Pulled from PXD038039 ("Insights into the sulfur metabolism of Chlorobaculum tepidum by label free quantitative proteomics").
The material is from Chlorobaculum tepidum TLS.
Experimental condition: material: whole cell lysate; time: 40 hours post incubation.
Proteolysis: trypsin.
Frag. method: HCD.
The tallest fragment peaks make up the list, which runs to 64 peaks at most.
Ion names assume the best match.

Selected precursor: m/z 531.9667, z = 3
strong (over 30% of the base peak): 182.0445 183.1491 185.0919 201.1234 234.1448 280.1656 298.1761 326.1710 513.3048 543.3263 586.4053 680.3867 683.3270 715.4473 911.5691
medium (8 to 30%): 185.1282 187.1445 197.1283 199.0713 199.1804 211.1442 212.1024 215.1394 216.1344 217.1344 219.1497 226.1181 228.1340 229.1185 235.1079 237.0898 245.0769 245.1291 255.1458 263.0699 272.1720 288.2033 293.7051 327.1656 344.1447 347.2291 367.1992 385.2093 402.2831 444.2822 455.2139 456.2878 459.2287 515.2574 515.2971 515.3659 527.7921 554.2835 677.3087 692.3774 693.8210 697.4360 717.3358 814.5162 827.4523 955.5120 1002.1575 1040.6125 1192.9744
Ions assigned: y3 = 402.2831, y4 = 515.3659, y5 = 586.4053, y5²⁺ = 293.7051, y6 = 715.4473, y7 = 814.5162, y8 = 911.5691, y8²⁺ = 456.2878, y9 = 1040.6125, y12²⁺ = 692.3774, b2 = 211.1442, b3 = 326.1710, b4 = 455.2139, b5 = 554.2835, b6 = 683.3270, y6-H2O = 697.4360, a2 = 183.1491, a3 = 298.1761, internal DEV = 344.1447
Peptide candidates:
1) PIDEVEPVEAIVKR: 0.99
PTMs: none
Matched intensity: 39%
Cleavages seen: 10 of 13
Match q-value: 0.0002
Organism: Chlorobaculum tepidum
Cleavage: one end was not made by the enzyme
Residues whose order the peaks leave open: P1-I2, V12-R14